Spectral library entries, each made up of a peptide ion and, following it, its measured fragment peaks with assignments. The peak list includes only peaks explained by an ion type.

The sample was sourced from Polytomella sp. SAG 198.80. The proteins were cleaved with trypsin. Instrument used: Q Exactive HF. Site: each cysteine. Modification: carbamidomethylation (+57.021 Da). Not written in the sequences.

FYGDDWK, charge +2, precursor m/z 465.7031
(120.081, 553) = F immonium
(129.102, 170) = y(1)-H2O
(130.087, 75) = y(1)-NH3
(136.076, 389) = Y immonium
(147.113, 141) = y(1)
(159.091, 188) = W immonium
(283.144, 393) = a(2)
(316.165, 98) = y(2)-NH3
(333.192, 565) = y(2)
(448.218, 198) = y(3)
(451.146, 152) = internal YGDD
(474.162, 48) = internal GDDW
(620.265, 999) = y(5)
(783.333, 714) = y(6)
Estimated probability: 98%

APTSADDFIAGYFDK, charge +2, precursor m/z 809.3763
(129.102, 48) = y(1)-H2O
(130.086, 22) = y(1)-NH3
(136.076, 50) = Y immonium
(141.102, 53) = a(2)
(147.113, 32) = y(1)
(169.097, 71) = b(2)
(171.113, 39) = internal PT-CO
(199.108, 53) = internal PT
(221.091, 18) = internal GY
(244.130, 21) = y(2)-H2O
(262.140, 83) = y(2)
(263.103, 20) = internal DF
(270.145, 39) = b(3)
(286.140, 23) = internal PTS
(329.183, 19) = a(4)
(339.166, 58) = b(4)-H2O
(357.176, 31) = b(4)
(378.130, 16) = internal DDF
(409.208, 185) = y(3)
(426.165, 19) = internal YFD
(449.166, 32) = internal ADDF
(572.271, 119) = y(4)
(587.253, 146) = y(10)-NH3^2+
(629.291, 498) = y(5)
(700.328, 814) = y(6)
(813.411, 363) = y(7)
(960.475, 406) = y(8)
(1075.502, 360) = y(9)
(1190.532, 508) = y(10)
(1261.576, 578) = y(11)
(1348.606, 999) = y(12)
(1449.655, 774) = y(13)
Estimated probability: 99%